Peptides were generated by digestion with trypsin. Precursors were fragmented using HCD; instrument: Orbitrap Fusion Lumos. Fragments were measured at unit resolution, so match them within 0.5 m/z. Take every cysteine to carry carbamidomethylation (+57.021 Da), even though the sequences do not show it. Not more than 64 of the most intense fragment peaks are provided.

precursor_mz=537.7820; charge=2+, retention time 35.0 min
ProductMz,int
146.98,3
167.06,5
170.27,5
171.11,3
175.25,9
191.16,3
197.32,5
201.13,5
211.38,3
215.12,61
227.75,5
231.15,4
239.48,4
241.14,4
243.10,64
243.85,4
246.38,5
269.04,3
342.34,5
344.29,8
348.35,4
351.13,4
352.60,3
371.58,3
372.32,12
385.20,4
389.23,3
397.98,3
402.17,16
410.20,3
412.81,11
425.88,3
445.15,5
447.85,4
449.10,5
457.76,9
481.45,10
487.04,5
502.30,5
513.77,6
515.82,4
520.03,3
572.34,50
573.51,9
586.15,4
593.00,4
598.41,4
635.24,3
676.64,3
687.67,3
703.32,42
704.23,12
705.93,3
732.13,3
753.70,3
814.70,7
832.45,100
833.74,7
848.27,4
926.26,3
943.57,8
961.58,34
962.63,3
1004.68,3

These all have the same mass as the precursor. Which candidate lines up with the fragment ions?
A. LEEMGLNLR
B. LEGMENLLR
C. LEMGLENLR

Pick A, LEEMGLNLR. Matching the b and y ions to the spectrum gives 11 for A, 6 for B and 7 for C.

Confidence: 0.99
Annotation: y1 +R (175.25), y3 +NL (402.17), y5 +GL (572.34), y6 +M (703.32), y7 +E (832.45), y8 +E (961.58), y8 2+ (481.45), b2 +LE (243.10), b3 +E (372.32), y3-NH3 (385.20), a2 (215.12), a3 (344.29), y5 isotope (573.51), y6 isotope (704.23), y8 isotope (962.63)